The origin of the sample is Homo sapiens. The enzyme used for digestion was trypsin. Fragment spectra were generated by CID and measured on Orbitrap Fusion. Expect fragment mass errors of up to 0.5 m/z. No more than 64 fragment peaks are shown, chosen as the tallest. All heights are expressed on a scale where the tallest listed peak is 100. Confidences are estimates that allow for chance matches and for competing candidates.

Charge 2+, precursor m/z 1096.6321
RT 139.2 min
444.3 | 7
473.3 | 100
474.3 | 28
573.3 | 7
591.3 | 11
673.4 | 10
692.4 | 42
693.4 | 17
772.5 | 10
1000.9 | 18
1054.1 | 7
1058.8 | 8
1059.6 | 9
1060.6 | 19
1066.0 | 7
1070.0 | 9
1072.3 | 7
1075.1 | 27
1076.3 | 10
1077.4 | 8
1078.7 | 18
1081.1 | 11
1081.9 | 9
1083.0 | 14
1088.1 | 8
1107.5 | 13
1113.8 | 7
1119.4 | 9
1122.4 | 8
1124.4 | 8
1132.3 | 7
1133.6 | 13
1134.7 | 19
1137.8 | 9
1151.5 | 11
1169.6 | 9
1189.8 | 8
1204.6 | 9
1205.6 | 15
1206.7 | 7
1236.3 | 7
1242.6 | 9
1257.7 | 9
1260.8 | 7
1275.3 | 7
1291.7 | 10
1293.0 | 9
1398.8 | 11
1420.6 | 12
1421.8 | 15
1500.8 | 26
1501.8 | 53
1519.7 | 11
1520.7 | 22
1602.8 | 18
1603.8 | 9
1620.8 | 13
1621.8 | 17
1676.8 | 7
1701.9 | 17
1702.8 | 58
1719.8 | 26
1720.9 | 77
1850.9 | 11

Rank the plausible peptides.
(+229.16)-ITFTPSSGIASEVTVPK(+229.16)
Certainty: very strong

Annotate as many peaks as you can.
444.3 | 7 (b2)
473.3 | 100 (y2)
474.3 | 28 (y2 iso1)
573.3 | 7 (b3-H2O)
591.3 | 11 (b3)
673.4 | 10 (y4)
692.4 | 42 (b4)
693.4 | 17 (b4 iso1)
772.5 | 10 (y5)
1000.9 | 18 (n/a)
1054.1 | 7 (n/a)
1058.8 | 8 (n/a)
1059.6 | 9 (y8)
1060.6 | 19 (n/a)
1066.0 | 7 (n/a)
1070.0 | 9 (n/a)
1072.3 | 7 (n/a)
1075.1 | 27 (n/a)
1076.3 | 10 (n/a)
1077.4 | 8 (n/a)
1078.7 | 18 (n/a)
1081.1 | 11 (n/a)
1081.9 | 9 (n/a)
1083.0 | 14 (n/a)
1088.1 | 8 (n/a)
1107.5 | 13 (n/a)
1113.8 | 7 (n/a)
1119.4 | 9 (n/a)
1122.4 | 8 (n/a)
1124.4 | 8 (n/a)
1132.3 | 7 (n/a)
1133.6 | 13 (b9)
1134.7 | 19 (n/a)
1137.8 | 9 (n/a)
1151.5 | 11 (n/a)
1169.6 | 9 (n/a)
1189.8 | 8 (n/a)
1204.6 | 9 (b10)
1205.6 | 15 (n/a)
1206.7 | 7 (n/a)
1236.3 | 7 (n/a)
1242.6 | 9 (n/a)
1257.7 | 9 (n/a)
1260.8 | 7 (n/a)
1275.3 | 7 (n/a)
1291.7 | 10 (b11)
1293.0 | 9 (n/a)
1398.8 | 11 (n/a)
1420.6 | 12 (b12)
1421.8 | 15 (n/a)
1500.8 | 26 (y13)
1501.8 | 53 (b13-H2O)
1519.7 | 11 (b13)
1520.7 | 22 (n/a)
1602.8 | 18 (b14-H2O)
1603.8 | 9 (b14-H2O iso1)
1620.8 | 13 (b14)
1621.8 | 17 (n/a)
1676.8 | 7 (n/a)
1701.9 | 17 (b15-H2O)
1702.8 | 58 (b15-NH3)
1719.8 | 26 (b15)
1720.9 | 77 (n/a)
1850.9 | 11 (n/a)

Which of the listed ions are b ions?
b2, b3, b4, b9, b10, b11, b12, b13, b14 and b15.